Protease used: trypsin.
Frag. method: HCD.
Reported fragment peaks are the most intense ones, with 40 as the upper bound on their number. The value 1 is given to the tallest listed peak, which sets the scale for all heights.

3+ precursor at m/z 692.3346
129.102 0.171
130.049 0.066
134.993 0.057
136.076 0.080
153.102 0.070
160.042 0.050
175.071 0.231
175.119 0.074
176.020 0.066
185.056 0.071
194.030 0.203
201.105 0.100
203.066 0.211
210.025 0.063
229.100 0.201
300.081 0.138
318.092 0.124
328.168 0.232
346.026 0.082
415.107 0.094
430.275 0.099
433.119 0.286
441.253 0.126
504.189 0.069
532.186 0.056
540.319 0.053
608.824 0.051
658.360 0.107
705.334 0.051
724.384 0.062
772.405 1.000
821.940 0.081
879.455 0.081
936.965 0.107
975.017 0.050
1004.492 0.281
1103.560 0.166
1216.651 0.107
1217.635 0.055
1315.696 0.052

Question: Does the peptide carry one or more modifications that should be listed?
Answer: Modified: yes (carbamidomethylation on C14).

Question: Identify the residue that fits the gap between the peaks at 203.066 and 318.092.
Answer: The residue mass of aspartate (D) is 115.027, which matches the gap of 115.026.

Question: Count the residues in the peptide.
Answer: The peptide has 19 residues.

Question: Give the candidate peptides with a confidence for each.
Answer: DSDDVPMVLVGNKC[Carbamidomethyl]DLAAR, probability 0.99

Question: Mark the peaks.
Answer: [(772.405, "y14^2"), (433.119, "b4"), (1004.492, "y9"), (328.168, "internal VPM"), (175.071, "a2"), (203.066, "b2"), (229.100, "internal PM"), (1103.560, "y10"), (300.081, "b3-18"), (441.253, "internal PMVL"), (318.092, "b3"), (658.360, "y12^2"), (936.965, "y17^2"), (1216.651, "y11"), (201.105, "internal PM-28"), (430.275, "y4"), (415.107, "b4-18"), (821.940, "y15^2"), (879.455, "y16^2"), (175.119, "y1"), (185.056, "b2-18"), (504.189, "a5"), (532.186, "b5"), (540.319, "internal PMVLV"), (608.824, "y11^2"), (705.334, "y6")]

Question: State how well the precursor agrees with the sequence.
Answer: Calculated m/z 692.3347 implies an error of -0.2 ppm.

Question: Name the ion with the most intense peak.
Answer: Peak at m/z 772.405, assigned y14^2: the last 14 residues (PMVLVGNKCDLAAR), charge 2+.